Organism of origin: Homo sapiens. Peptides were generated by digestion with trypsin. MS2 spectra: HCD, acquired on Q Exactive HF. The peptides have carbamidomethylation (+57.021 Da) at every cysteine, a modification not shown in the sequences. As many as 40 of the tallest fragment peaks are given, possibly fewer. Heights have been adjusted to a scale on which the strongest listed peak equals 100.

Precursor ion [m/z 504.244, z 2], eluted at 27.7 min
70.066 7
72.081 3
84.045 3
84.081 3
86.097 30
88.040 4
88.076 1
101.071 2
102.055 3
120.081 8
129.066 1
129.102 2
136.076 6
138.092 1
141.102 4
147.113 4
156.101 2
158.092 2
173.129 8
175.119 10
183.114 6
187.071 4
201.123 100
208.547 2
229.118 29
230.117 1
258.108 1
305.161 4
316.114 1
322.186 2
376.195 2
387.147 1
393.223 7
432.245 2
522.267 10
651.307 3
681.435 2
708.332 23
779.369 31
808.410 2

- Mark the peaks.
  - y1 +R, 175.119
- y2 +F, 322.186
- y3 +A, 393.223
- y4 +E, 522.267
- y5 +E, 651.307
- y6 +G, 708.332
- y7 +A, 779.369
- b2 +DL, 229.118
- y1-NH3, 158.092
- y2-NH3, 305.161
- y3-NH3, 376.195
- a1, 88.040
- a2, 201.123
- internal AG-CO, 101.071
- internal AG, 129.066
- internal GE, 187.071
- internal AGE, 258.108
- internal GEE, 316.114
- E-H2O immonium, 84.045
- L/I immonium, 86.097
- E immonium, 102.055
- F immonium, 120.081

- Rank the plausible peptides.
  DLAGEEAFR (confidence 99%)

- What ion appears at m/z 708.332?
  Ion: y6. m/z: 708.332. Corresponds to the last 6 residues (GEEAFR), charge 1+.

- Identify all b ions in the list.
  b2.

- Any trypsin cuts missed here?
  The peptide contains none.

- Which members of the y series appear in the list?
  y1, y2, y3, y4, y5, y6 and y7.